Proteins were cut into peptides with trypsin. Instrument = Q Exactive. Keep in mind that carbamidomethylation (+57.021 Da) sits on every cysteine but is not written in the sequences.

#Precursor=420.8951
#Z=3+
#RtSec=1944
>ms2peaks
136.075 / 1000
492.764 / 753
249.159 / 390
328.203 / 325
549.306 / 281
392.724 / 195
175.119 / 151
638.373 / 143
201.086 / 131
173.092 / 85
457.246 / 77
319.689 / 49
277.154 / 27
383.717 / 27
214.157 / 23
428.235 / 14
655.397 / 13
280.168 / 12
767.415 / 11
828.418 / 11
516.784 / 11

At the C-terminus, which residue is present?
Arginine, i.e. R.

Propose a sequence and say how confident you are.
{"YLAEEPINRR": "almost certain, 99%"}

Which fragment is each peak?
175.119 y1+, 655.397 y5+, 328.203 y5++, 392.724 y6++, 457.246 y7++, 492.764 y8++, 549.306 y9++, 277.154 b2+, 428.235 y3-NH3+, 638.373 y5-NH3+, 319.689 y5-NH3++, 767.415 y6-NH3+, 383.717 y6-H2O++, 249.159 a2+, 173.092 internal-AE-CO, 201.086 internal-AE, 136.075 immonium Y

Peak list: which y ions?
y1, y5, y6, y7, y8 and y9.